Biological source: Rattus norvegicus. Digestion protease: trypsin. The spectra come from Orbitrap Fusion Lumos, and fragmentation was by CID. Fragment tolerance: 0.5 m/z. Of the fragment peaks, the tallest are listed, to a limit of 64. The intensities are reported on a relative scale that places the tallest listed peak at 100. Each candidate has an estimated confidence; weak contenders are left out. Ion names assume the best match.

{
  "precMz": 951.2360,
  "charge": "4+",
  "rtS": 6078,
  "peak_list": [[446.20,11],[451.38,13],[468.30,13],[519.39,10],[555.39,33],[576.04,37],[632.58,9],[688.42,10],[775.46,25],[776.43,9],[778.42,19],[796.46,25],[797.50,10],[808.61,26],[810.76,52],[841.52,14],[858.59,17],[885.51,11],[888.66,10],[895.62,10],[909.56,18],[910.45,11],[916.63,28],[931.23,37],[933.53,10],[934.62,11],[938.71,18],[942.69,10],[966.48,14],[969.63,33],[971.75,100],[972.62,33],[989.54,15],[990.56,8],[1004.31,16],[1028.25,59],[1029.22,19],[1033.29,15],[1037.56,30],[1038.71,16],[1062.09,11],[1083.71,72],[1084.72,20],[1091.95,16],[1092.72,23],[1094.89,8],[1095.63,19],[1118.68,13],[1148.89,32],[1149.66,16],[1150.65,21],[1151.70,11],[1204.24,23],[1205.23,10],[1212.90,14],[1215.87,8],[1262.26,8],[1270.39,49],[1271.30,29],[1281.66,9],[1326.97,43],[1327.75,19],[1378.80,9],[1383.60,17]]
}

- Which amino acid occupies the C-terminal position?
  Arginine [R].

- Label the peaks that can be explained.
  468.30 b1, 555.39 b2, 576.04 b8++, 688.42 y6, 775.46 y7, 776.43 y7 isotope, 778.42 b5-H2O, 796.46 b5, 797.50 b5 isotope, 858.59 y14++, 888.66 y8, 909.56 b6, 910.45 b6 isotope, 931.23 b14++, 971.75 y16++, 989.54 y9, 990.56 y9 isotope, 1028.25 y17++, 1037.56 b7, 1038.71 b7 isotope, 1091.95 y18++, 1118.68 y10, 1148.89 y19++, 1150.65 b8, 1151.70 b8 isotope, 1212.90 y20++, 1270.39 y21++, 1281.66 y11, 1326.97 y22++, 1378.80 b10

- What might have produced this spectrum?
  1. (+304.21)-YSPGSLQILDQLQLPEHC(+57.02)HYETLSSVQQAR - 0.99

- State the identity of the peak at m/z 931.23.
  The peak at m/z 931.23 comes from b14++, that is, the first 14 residues (YSPGSLQILDQLQL), charge 2+.

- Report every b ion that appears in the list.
  b1, b2, b5, b6, b7, b8, b10 and b14.

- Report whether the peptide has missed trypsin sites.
  None present.